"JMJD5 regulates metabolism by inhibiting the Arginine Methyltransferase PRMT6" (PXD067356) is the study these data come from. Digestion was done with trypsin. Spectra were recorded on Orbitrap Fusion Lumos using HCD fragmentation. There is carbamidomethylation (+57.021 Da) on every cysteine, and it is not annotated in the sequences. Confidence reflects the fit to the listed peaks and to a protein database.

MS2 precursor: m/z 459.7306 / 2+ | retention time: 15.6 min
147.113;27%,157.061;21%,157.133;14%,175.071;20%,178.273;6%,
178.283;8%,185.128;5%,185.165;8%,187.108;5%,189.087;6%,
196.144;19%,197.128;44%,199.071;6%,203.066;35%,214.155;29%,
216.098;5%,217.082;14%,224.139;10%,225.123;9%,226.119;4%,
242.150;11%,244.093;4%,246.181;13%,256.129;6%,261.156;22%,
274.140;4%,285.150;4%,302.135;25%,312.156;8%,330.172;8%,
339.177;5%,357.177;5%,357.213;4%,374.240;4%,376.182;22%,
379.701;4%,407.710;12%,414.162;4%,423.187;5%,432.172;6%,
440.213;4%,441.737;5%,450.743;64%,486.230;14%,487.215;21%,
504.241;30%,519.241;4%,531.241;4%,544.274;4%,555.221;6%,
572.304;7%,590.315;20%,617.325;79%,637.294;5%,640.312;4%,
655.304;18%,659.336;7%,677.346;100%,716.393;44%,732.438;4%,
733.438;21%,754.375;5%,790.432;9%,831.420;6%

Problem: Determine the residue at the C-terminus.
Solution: It is lysine (K).

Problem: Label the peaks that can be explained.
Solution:
147.113,y1
261.156,y2
376.182,y3
504.241,y4
617.325,y5
716.393,y6
831.420,y7
203.066,b2
302.135,b3
486.230,y4-H2O
487.215,y4-NH3
175.071,a2
274.140,a3
357.177,internal LQD

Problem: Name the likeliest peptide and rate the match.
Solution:
#1 SDVLQDNK | 0.99

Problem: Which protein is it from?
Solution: Mediator of RNA polymerase II transcription subunit 17 (MED17, Q9NVC6, Homo sapiens), residues 607 to 614.

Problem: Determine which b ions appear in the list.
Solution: b2 and b3.

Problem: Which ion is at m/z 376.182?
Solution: m/z 376.182 represents y3, namely the last 3 residues (DNK), charge 1+.

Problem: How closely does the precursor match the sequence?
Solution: Theory gives m/z 459.7300; the error is then +1.3 ppm.